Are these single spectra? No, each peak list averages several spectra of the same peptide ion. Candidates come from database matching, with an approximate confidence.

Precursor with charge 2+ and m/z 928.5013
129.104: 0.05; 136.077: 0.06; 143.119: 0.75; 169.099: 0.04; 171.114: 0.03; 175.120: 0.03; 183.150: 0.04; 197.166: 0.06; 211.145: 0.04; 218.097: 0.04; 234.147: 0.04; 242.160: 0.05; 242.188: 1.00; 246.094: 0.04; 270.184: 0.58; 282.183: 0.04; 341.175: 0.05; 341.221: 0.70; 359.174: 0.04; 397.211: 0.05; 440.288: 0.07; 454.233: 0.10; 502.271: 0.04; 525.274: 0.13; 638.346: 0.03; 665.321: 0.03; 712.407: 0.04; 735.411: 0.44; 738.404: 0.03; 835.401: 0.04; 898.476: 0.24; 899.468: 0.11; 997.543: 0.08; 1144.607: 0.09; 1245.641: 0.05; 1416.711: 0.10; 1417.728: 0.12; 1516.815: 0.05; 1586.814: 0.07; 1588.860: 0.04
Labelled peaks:
234.147,y2
397.211,y3
454.233,y4
525.274,y5
638.346,y6
735.411,y7
898.476,y8
997.543,y9
1144.607,y10
1245.641,y11
1416.711,y13
1586.814,y15
171.114,b1
270.184,b2
341.221,b3
440.288,b4
712.407,b7
129.104,y1-H2O
143.119,a1
242.188,a2
183.150,int PI-CO
211.145,int PI
282.183,int PIA
502.271,int PIAGY
136.077,Imm-Y
899.468,y8 M+1
1417.728,y13 M+1
Peptide call: [+57.0215]-LVAVGNTFVYPIAGYSK
Assignment confidence: almost certain, 99%
Also possible: none
Modifications: carbamidomethylation on the N-terminus; Molecular formula: C88H134N20O24; Theoretical neutral mass: 1854.9880 Da; Matched intensity: 90%; Organism: Escherichia coli

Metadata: Sample source (organism): Escherichia coli. Dissociation method: HCD.